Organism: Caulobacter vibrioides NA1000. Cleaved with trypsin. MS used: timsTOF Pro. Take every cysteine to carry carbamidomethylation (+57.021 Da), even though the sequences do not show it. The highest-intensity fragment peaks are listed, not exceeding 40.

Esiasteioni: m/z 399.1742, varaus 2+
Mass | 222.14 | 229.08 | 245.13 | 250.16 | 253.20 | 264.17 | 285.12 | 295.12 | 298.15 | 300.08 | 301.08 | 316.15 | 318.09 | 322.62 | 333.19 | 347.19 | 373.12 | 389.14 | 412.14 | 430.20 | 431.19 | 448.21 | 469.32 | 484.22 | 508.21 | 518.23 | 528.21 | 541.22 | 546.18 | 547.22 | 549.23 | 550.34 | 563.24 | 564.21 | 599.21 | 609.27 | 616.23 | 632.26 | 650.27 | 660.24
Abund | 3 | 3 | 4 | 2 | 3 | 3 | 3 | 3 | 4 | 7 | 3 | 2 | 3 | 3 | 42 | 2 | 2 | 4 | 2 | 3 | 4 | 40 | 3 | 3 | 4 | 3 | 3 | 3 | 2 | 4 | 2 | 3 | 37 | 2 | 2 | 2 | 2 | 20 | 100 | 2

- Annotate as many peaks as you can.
  y3 +ASR 333.19, y4 +D 448.21, y5 +D 563.24, y6 +S 650.27, y2-NH3 245.13, y4-H2O 430.20, y4-NH3 431.19, y6-H2O 632.26

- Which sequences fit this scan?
  FSDDASR
P(correct): 0.99

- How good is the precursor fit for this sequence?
  The calculated value is m/z 399.1748, and the resulting error is -1.6 ppm.

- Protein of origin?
  DUF2490 domain-containing protein (CCNA_01347, A0A0H3C723), residues 70 to 76.

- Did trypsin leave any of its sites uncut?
  Zero missed sites.

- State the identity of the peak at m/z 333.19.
  m/z 333.19 is labelled y3, which refers to the last 3 residues (ASR), charge 1+.